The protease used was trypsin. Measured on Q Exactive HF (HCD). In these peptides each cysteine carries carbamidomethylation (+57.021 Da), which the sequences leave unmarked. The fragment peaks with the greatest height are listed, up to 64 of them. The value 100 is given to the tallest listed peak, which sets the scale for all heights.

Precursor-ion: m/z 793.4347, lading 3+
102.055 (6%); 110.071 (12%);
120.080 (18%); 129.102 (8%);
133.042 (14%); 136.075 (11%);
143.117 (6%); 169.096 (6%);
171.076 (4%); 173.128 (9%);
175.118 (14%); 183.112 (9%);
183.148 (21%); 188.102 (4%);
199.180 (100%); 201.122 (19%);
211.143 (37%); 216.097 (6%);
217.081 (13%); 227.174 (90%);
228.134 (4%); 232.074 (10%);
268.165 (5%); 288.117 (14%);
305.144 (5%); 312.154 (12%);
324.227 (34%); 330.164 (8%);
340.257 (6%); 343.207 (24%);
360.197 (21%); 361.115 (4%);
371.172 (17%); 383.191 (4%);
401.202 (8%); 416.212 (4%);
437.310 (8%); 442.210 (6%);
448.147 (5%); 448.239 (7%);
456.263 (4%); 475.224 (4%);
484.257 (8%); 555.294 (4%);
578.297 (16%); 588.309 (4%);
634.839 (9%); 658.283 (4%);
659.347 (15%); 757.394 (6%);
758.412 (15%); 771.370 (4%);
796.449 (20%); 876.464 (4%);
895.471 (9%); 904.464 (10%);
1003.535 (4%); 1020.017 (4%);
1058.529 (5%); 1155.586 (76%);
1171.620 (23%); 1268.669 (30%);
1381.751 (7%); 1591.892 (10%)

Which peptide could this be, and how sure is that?
LLLSEACPLILPYHVALDNAR [firm]

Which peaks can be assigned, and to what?
102.055: imm E, 110.071: imm H, 133.042: imm C(cam), 136.075: imm Y, 173.128: int(LS-CO), 175.118: y1+, 183.112: int(LS-H2O), 183.148: int(PL-CO), 199.180: a2+, 201.122: int(LS), 211.143: int(PL), 217.081: int(SE), 227.174: b2+, 232.074: int(AC), 288.117: int(SEA), 312.154: int(LSE-H2O), 324.227: int(PLI), 330.164: int(LSE), 340.257: b3+, 360.197: y3+, 361.115: int(EAC), 371.172: int(CPL), 401.202: int(LSEA), 437.310: int(PLIL), 442.210: int(ACPL), 448.147: int(SEAC), 448.239: y8++, 475.224: y4+, 484.257: int(CPLI), 578.297: y10++, 588.309: y5+, 634.839: y11++, 659.347: y6+, 758.412: y7+, 796.449: y14++, 876.464: y15++, 895.471: y8+, 1020.017: y18++, 1058.529: y9+, 1155.586: y10+, 1268.669: y11+, 1381.751: y12+, 1591.892: y14+

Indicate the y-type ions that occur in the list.
y1, y3, y4, y5, y6, y7, y8, y9, y10, y11, y12, y14, y15 and y18.